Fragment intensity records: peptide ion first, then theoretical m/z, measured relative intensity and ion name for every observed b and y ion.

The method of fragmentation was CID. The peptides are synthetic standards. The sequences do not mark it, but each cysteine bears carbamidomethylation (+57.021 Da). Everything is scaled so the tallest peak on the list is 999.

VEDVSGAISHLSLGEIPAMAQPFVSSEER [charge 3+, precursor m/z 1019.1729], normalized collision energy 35
433.20   14 <y3+>,
443.21   42 <b4+>,
498.24   28 <b10++>,
520.24   70 <y4+>,
530.25   28 <b5+>,
539.76   70 <y9++>,
575.28   28 <y10++>,
598.30   28 <b12++>,
607.27   169 <y5+>,
654.84   42 <b13++>,
676.32   42 <y12++>,
706.34   14 <y6+>,
724.85   943 <y13++>,
747.88   478 <b15++>,
771.39   28 <b8+>,
781.39   98 <y14++>,
804.42   492 <b16++>,
845.91   28 <y15++>,
853.41   141 <y7+>,
858.42   42 <b9+>,
874.42   56 <y16++>,
888.46   113 <b18++>,
930.96   70 <y17++>,
950.46   999 <y8+>,
953.98   394 <b19++>,
974.48   84 <y18++>,
989.50   506 <b20++>,
995.48   225 <b10+>,
1031.02   28 <y19++>,
1053.53   492 <b21++>,
1078.52   281 <y9+>,
1099.55   28 <y20++>,
1108.56   84 <b11+>,
1149.55   141 <y10+>,
1175.59   98 <b23++>,
1195.60   70 <b12+>,
1225.13   225 <b24++>,
1235.13   42 <y23++>,
1268.64   56 <b25++>,
1280.59   70 <y11+>,
1307.15   42 <y25++>,
1308.68   98 <b13+>,
1312.16   14 <b26++>,
1365.70   28 <b14+>,
1414.20   28 <y27++>,
1441.20   56 <b28++>,
1448.68   689 <y13+>,
1478.72   42 <y28++>,
1494.74   155 <b15+>,
1561.77   42 <y14+>,
1607.83   506 <b16+>,
1775.92   28 <b18+>

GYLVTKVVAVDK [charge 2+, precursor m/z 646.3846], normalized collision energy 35
221.09   150 <b2+>,
262.14   160 <y2+>,
315.69   20 <y6++>,
334.18   380 <b3+>,
361.21   60 <y3+>,
379.74   20 <y7++>,
430.77   70 <b8++>,
432.25   200 <y4+>,
433.24   100 <b4+>,
466.28   10 <b9++>,
479.80   230 <y9++>,
515.82   50 <b10++>,
531.31   190 <y5+>,
534.29   80 <b5+>,
536.34   539 <y10++>,
573.33   40 <b11++>,
617.87   200 <y11++>,
630.38   410 <y6+>,
662.39   20 <b6+>,
758.48   340 <y7+>,
761.46   150 <b7+>,
859.52   999 <y8+>,
860.52   539 <b8+>,
931.56   120 <b9+>,
958.59   480 <y9+>,
1030.63   210 <b10+>,
1071.68   100 <y10+>,
1145.66   180 <b11+>

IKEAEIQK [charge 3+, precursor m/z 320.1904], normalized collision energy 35
147.11   55 <y1+>,
194.63   89 <y3++>,
221.64   44 <b4++>,
242.19   144 <b2+>,
259.15   33 <y4++>,
275.17   166 <y2+>,
286.16   266 <b5++>,
342.70   78 <b6++>,
359.19   22 <y6++>,
371.23   22 <b3+>,
388.26   455 <y3+>,
406.73   55 <b7++>,
423.24   999 <y7++>,
442.27   44 <b4+>,
517.30   44 <y4+>,
571.31   122 <b5+>

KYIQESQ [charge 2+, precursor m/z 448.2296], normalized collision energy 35
147.08   330 <y1+>,
234.11   639 <y2+>,
292.17   160 <b2+>,
331.68   20 <b5++>,
363.15   579 <y3+>,
375.20   90 <b6++>,
405.25   999 <b3+>,
491.21   869 <y4+>,
533.31   809 <b4+>,
604.29   200 <y5+>,
662.35   919 <b5+>,
749.38   939 <b6+>,
767.36   30 <y6+>

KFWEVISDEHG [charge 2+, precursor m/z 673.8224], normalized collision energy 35
213.10   89 <y2+>,
272.60   36 <y5++>,
276.17   125 <b2+>,
329.15   71 <y6++>,
342.14   303 <y3+>,
345.68   18 <b5++>,
443.20   36 <y8++>,
457.17   161 <y4+>,
462.25   161 <b3+>,
503.26   36 <b8++>,
536.24   71 <y9++>,
544.20   571 <y5+>,
567.78   54 <b9++>,
591.29   232 <b4+>,
609.77   143 <y10++>,
636.31   999 <b10++>,
657.28   856 <y6+>,
690.36   268 <b5+>,
756.35   428 <y7+>,
803.45   375 <b6+>,
885.39   375 <y8+>,
890.48   125 <b7+>,
1005.50   678 <b8+>,
1071.47   589 <y9+>,
1134.55   339 <b9+>,
1218.54   678 <y10+>

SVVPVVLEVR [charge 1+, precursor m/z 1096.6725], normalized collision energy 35
383.23   150 <b4+>,
403.23   100 <y3+>,
482.30   200 <b5+>,
516.31   125 <y4+>,
581.37   362 <b6+>,
615.38   250 <y5+>,
694.45   162 <b7+>,
714.45   25 <y6+>,
811.50   999 <y7+>,
823.49   512 <b8+>,
910.57   337 <y8+>,
922.56   237 <b9+>,
1009.64   87 <y9+>

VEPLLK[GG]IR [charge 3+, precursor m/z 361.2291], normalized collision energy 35
229.12   180 <b2+>,
265.67   40 <y3++>,
288.20   50 <y2+>,
322.22   20 <y4++>,
397.74   20 <b6++>,
427.28   999 <y6++>,
439.26   20 <b4+>,
530.34   20 <y3+>,
552.34   20 <b5+>,
643.42   20 <y4+>

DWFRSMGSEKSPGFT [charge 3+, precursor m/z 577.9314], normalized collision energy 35
302.11   40 <b2+>,
412.18   20 <b6++>,
421.21   20 <y4+>,
426.71   20 <y8++>,
440.69   20 <b7++>,
455.22   20 <y9++>,
484.21   20 <b8++>,
520.74   10 <y10++>,
548.73   20 <b9++>,
564.26   30 <y11++>,
636.34   30 <y6+>,
642.31   20 <y12++>,
656.29   40 <b11++>,
715.84   220 <y13++>,
733.33   90 <b13++>,
765.38   20 <y7+>,
806.86   999 <b14++>,
808.88   70 <y14++>,
823.36   20 <b6+>,
880.38   10 <b7+>,
909.43   20 <y9+>

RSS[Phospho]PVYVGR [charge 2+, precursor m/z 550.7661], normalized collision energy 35
175.12   20 <y1+>,
232.14   30 <y2+>,
244.14   80 <b2+>,
331.21   50 <y3+>,
411.14   40 <b3+>,
494.27   100 <y4+>,
593.34   10 <y5+>,
607.26   60 <b5+>,
690.39   999 <y6+>,
770.32   40 <b6+>,
857.39   60 <y7+>,
869.39   40 <b7+>,
926.41   20 <b8+>,
944.42   10 <y8+>

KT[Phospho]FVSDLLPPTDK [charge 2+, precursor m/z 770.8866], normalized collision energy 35
310.12   30 <b2+>,
457.18   10 <b3+>,
460.24   50 <y4+>,
556.25   30 <b4+>,
557.29   999 <y5+>,
616.33   10 <y11++>,
640.32   30 <b11++>,
643.29   20 <b5+>,
670.38   90 <y6+>,
697.83   20 <b12++>,
706.84   20 <y12++>,
758.31   60 <b6+>,
783.46   60 <y7+>,
871.40   40 <b7+>,
898.49   40 <y8+>,
984.48   470 <b8+>,
985.52   270 <y9+>,
1081.53   10 <b9+>,
1084.59   50 <y10+>,
1231.66   100 <y11+>,
1394.66   30 <b12+>,
1412.67   30 <y12+>

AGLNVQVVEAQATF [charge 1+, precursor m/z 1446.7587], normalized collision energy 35
682.39   130 <b7+>,
781.46   30 <b8+>,
864.45   30 <y8+>,
910.50   200 <b9+>,
981.54   609 <b10+>,
1091.57   310 <y10+>,
1109.59   709 <b11+>,
1180.63   929 <b12+>,
1205.62   60 <y11+>,
1281.68   999 <b13+>,
1375.72   50 <y13+>

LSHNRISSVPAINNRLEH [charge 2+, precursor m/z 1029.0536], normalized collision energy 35
830.46   133 <b15++>,
860.47   67 <y15++>,
887.00   100 <b16++>,
895.47   67 <y7+>,
929.00   33 <y16++>,
951.52   999 <b17++>,
966.51   67 <y8+>,
994.54   133 <b9+>,
1063.56   133 <y9+>,
1162.63   33 <y10+>,
1336.70   33 <y12+>

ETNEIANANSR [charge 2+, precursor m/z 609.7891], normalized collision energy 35
231.10   10 <b2+>,
262.15   50 <y2+>,
345.14   10 <b3+>,
376.19   170 <y3+>,
447.23   190 <y4+>,
474.18   80 <b4+>,
494.74   60 <y9++>,
545.27   20 <y10++>,
561.27   440 <y5+>,
587.27   160 <b5+>,
632.31   999 <y6+>,
658.30   70 <b6+>,
745.40   300 <y7+>,
772.35   20 <b7+>,
843.38   20 <b8+>,
874.44   50 <y8+>,
957.43   10 <b9+>,
988.48   40 <y9+>